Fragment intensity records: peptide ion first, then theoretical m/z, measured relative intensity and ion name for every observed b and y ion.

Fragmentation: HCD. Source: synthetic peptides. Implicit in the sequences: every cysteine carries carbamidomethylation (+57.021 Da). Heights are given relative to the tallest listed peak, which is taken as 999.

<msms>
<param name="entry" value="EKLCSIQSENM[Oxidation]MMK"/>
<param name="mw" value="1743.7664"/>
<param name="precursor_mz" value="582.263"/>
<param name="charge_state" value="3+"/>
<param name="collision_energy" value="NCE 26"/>
<mz>147.113 258.145 278.153 366.191 371.229 400.161 409.194 430.221 443.677 473.737 507.706 531.260 556.229 564.248 618.292 668.797 670.272 731.376 799.315 859.434 886.347 1014.405</mz>
<ab>235 59 86 30 32 23 34 18 72 27 65 69 66 57 188 26 335 229 203 35 999 350</ab>
<label>"y1" "b2" "y2" "b6(2+)" "b3" "y6(2+)" "y3" "b7(2+)" "y7(2+)" "b8(2+)" "y8(2+)" "b4" "y4" "y9(2+)" "b5" "b11(2+)" "y5" "b6" "y6" "b7" "y7" "y8"</label>
</msms>

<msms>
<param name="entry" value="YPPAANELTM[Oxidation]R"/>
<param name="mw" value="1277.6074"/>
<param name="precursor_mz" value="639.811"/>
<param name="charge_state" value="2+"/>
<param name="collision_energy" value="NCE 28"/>
<mz>175.119 261.123 322.154 358.176 423.202 429.213 461.227 500.250 509.753 536.286 558.279 614.293 665.329 743.336 779.372 850.409 856.420 921.446 1018.499 1115.551</mz>
<ab>17 265 6 20 21 26 2 26 234 32 999 5 18 4 50 74 5 64 809 12</ab>
<label>"y1" "b2" "y2" "b3" "y3" "b4" "y8(2+)" "b5" "y9(2+)" "y4" "y10(2+)" "b6" "y5" "b7" "y6" "y7" "b8" "y8" "y9" "y10"</label>
</msms>

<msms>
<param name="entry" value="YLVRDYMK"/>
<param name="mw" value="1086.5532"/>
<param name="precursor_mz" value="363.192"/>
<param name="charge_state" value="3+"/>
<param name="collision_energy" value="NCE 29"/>
<mz>147.113 277.155 278.153 324.179 356.676 406.210 441.217 462.752 556.244 647.351 712.345 810.414 811.413</mz>
<ab>999 74 210 17 93 748 200 850 59 738 133 30 121</ab>
<label>"y1" "b2" "y2" "b5(2+)" "y5(2+)" "y6(2+)" "y3" "y7(2+)" "y4" "b5" "y5" "b6" "y6"</label>
</msms>

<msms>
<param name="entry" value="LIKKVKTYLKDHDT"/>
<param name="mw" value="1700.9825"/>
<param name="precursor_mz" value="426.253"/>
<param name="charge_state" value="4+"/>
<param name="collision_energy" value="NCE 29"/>
<mz>120.066 227.175 235.092 242.186 308.140 355.768 364.682 372.151 374.193 405.944 406.292 407.215 446.214 449.914 483.365 487.178 487.823 489.973 492.612 496.738 528.315 530.307 544.366 560.785 582.434 610.320 615.273 674.367 710.529 728.357 738.414 891.421 992.468 1120.563</mz>
<ab>254 149 180 120 32 68 35 101 13 13 14 15 60 32 19 188 144 246 999 106 308 882 78 117 32 195 163 501 17 108 158 69 61 26</ab>
<label>"y1" "b2" "y2" "b4(2+)" "y5(2+)" "b6(2+)" "y6(2+)" "y3" "y9(3+)" "b10(3+)" "b7(2+)" "y10(3+)" "y7(2+)" "y11(3+)" "b4" "y4" "b8(2+)" "b12(3+)" "y12(3+)" "y8(2+)" "b13(3+)" "y13(3+)" "b9(2+)" "y9(2+)" "b5" "y10(2+)" "y5" "y11(2+)" "b6" "y6" "y12(2+)" "y7" "y8" "y9"</label>
</msms>

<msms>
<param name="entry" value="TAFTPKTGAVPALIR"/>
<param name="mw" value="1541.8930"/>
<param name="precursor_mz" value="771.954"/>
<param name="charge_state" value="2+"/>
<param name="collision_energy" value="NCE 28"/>
<mz>173.092 175.119 320.160 421.208 513.327 561.853 569.377 612.377 668.445 685.911 739.482 747.404 796.504 875.462 897.552 974.531 1025.647 1122.699 1223.747</mz>
<ab>104 135 233 228 70 931 213 362 37 164 34 114 303 30 463 73 89 999 62</ab>
<label>"b2" "y1" "b3" "b4" "y10(2+)" "y11(2+)" "y5" "y12(2+)" "y6" "y13(2+)" "y7" "b7" "y8" "b9" "y9" "b10" "y10" "y11" "y12"</label>
</msms>

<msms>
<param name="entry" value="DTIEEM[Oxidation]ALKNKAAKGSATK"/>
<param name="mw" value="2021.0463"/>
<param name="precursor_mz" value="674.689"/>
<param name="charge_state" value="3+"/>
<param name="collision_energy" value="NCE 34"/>
<mz>147.113 217.082 248.160 319.198 330.166 331.695 367.214 406.230 431.261 459.209 463.251 488.283 552.330 591.346 608.872 644.391 662.383 680.842 717.909 733.420 780.409 782.430 806.324 846.951 861.515 903.493 975.558 1103.653 1216.737</mz>
<ab>394 999 274 145 163 23 58 128 63 92 560 115 226 307 196 328 409 39 334 624 53 513 32 958 210 380 378 232 66</ab>
<label>"y1" "b2" "y2" "y3" "b3" "y7(2+)" "y8(2+)" "y4" "y9(2+)" "b4" "y5" "y10(2+)" "y11(2+)" "y6" "y12(2+)" "y13(2+)" "y7" "b12(2+)" "y14(2+)" "y8" "b14(2+)" "y15(2+)" "b7" "y16(2+)" "y9" "y17(2+)" "y10" "y11" "y12"</label>
</msms>